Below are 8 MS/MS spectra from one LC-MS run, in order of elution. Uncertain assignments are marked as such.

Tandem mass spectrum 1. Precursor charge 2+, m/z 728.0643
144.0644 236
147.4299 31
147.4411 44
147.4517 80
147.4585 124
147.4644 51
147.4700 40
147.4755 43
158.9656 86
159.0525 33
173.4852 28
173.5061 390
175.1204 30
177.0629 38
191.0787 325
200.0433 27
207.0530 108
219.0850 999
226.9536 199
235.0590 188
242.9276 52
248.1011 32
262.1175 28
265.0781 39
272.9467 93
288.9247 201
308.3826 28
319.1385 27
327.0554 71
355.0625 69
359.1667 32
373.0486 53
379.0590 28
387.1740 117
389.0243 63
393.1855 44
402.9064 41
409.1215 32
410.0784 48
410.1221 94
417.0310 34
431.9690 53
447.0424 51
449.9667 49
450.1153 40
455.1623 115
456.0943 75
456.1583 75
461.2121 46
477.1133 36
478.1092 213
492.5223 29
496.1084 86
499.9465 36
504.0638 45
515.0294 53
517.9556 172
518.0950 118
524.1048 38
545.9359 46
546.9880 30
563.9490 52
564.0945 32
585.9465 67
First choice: unassigned

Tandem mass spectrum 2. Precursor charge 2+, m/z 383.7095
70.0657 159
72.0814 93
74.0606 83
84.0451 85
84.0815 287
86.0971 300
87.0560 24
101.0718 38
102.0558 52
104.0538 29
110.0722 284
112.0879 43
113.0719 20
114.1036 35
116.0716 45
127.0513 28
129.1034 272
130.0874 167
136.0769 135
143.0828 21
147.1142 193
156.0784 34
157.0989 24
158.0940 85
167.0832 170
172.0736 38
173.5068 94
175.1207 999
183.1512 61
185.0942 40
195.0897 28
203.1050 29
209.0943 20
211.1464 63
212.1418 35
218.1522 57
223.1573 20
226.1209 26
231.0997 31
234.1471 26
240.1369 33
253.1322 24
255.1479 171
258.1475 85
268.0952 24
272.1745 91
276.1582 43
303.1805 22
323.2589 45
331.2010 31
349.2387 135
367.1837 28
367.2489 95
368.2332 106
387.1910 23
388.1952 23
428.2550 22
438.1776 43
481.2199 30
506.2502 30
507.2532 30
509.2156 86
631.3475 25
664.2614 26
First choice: no confident match

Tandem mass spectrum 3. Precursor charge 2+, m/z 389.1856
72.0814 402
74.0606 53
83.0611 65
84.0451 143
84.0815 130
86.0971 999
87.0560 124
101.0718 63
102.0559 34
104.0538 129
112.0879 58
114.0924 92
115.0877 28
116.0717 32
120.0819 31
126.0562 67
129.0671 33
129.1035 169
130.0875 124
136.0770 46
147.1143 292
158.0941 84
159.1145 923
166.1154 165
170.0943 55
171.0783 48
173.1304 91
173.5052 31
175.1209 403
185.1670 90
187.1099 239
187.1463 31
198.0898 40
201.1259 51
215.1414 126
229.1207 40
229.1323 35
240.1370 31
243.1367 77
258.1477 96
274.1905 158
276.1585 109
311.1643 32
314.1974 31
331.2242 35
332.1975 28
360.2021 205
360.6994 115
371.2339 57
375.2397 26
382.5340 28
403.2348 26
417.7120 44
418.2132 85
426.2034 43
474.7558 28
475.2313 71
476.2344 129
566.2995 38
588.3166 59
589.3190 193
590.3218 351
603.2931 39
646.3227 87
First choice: (+42.01)-M(+15.99)QGQAGK - 30%
Labelled peaks: y1 (147.1143), y2-NH3 (187.1099), y1-H2O (129.1035), Q-NH3 immonium (84.0451), K-NH3 immonium (84.0815), M immonium (104.0538), y1-NH3 (130.0875), y3-NH3 (258.1477), Q immonium (101.0718), y6 (588.3166), y4 (403.2348)

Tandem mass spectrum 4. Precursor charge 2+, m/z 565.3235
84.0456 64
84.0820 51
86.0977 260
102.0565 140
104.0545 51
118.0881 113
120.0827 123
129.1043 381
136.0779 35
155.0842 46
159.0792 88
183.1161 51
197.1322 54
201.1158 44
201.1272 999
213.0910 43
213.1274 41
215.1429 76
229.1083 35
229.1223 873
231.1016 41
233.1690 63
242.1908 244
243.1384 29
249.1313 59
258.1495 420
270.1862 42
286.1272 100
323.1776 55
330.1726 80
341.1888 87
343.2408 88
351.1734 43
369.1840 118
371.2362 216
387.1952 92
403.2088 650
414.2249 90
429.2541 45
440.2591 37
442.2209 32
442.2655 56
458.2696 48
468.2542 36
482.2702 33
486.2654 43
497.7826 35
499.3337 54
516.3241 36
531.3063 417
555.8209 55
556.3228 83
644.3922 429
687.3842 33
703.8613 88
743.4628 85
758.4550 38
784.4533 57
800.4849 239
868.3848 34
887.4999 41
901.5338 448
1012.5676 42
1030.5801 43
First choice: none found

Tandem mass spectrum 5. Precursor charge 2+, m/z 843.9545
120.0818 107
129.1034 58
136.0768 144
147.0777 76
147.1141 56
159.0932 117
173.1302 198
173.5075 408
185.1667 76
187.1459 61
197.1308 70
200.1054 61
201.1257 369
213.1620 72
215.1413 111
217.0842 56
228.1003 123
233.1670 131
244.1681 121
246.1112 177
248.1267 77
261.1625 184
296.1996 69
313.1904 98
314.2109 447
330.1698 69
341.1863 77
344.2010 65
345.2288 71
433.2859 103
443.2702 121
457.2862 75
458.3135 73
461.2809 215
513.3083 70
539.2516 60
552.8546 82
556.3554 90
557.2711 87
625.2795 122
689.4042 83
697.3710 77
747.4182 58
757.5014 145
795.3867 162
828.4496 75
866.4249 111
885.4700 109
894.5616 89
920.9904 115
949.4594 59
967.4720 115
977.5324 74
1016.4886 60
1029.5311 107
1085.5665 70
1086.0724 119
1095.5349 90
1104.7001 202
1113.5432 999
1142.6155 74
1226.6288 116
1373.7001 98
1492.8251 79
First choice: unidentified

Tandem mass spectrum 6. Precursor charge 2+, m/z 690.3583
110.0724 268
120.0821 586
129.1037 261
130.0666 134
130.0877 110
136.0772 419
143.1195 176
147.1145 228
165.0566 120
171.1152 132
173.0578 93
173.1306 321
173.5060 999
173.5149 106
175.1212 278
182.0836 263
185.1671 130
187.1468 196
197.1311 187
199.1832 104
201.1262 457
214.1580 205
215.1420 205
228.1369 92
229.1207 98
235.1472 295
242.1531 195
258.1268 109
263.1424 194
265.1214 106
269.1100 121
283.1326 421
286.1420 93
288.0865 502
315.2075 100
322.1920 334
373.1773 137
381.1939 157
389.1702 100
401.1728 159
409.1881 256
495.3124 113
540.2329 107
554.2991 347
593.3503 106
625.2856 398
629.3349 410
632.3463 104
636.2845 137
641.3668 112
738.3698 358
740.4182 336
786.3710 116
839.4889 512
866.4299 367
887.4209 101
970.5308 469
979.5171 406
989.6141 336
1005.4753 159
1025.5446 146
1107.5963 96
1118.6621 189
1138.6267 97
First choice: no peptide assigned

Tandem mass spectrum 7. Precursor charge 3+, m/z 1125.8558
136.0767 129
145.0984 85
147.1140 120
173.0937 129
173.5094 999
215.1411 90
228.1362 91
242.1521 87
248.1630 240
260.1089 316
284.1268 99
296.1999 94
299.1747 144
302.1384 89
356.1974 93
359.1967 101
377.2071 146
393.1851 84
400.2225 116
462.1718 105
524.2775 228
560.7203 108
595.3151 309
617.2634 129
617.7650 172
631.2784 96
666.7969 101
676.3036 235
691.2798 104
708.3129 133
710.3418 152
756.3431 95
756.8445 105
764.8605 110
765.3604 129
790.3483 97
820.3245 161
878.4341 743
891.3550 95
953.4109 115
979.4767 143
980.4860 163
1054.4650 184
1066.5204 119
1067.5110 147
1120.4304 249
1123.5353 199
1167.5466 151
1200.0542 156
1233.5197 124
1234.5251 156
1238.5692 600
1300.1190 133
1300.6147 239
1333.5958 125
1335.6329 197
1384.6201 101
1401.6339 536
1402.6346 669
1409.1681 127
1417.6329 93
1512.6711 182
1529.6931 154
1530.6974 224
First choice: not identified

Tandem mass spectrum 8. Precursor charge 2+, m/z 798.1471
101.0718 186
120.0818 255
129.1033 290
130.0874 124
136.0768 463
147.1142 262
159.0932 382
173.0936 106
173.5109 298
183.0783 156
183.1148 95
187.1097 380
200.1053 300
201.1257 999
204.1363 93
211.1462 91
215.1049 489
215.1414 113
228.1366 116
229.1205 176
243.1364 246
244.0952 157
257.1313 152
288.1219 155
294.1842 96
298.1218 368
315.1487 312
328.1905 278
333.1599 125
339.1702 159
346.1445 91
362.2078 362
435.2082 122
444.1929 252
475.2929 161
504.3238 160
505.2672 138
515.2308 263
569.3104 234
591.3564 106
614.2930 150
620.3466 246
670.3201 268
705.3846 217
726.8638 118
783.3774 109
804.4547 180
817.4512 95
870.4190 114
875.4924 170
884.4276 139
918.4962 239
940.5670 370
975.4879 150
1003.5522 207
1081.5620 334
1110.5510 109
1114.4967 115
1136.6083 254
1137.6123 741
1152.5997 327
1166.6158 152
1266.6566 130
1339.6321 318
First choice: no reliable match

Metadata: Sample species: Saccharomyces cerevisiae. The sample: method: nano C18 LC, Orbitrap Fusion DDA, label-free. Protein digestion was performed with trypsin. MS/MS fragmentation: HCD.